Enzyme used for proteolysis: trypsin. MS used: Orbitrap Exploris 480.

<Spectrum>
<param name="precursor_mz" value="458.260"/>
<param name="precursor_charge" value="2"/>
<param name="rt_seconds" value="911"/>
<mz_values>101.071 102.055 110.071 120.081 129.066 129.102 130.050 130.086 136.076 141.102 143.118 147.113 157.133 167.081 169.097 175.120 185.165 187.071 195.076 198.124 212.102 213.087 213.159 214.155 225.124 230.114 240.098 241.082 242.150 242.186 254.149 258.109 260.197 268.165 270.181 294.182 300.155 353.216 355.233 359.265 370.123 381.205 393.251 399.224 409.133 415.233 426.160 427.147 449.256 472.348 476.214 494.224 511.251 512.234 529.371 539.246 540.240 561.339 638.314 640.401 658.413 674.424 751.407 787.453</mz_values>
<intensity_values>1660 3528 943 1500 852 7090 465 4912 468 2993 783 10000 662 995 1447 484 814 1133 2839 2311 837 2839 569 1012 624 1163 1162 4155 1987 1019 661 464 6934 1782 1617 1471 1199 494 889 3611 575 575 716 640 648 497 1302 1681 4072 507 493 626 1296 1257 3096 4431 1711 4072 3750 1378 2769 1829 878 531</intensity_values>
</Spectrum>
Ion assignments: 147.113 is y1 +K; 260.197 is y2 +L; 359.265 is y3 +V; 472.348 is y4 +I; 529.371 is y5 +G; 658.413 is y6 +E; 787.453 is y7 +E; 258.109 is b2 +QE; 129.102 is y1-H2O; 130.086 is y1-NH3; 242.186 is y2-H2O; 640.401 is y6-H2O; 240.098 is b2-H2O; 241.082 is b2-NH3; 370.123 is b3-NH3; 426.160 is b4-H2O; 427.147 is b4-NH3; 539.246 is b5-H2O; 638.314 is b6-H2O; 101.071 is a1; 230.114 is a2; 449.256 is prec-H2O^2; 185.165 is int(IV-CO); 187.071 is int(EG); 213.159 is int(IV); 270.181 is int(GIV); 300.155 is int(EGI); 399.224 is int(EGIV); 102.055 is imm. E
Best hit: QEEGIVLK
ID confidence: 99%
Modifications: none
Bond coverage: 7 of 7
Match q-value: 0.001
Residues the ladder does not order: none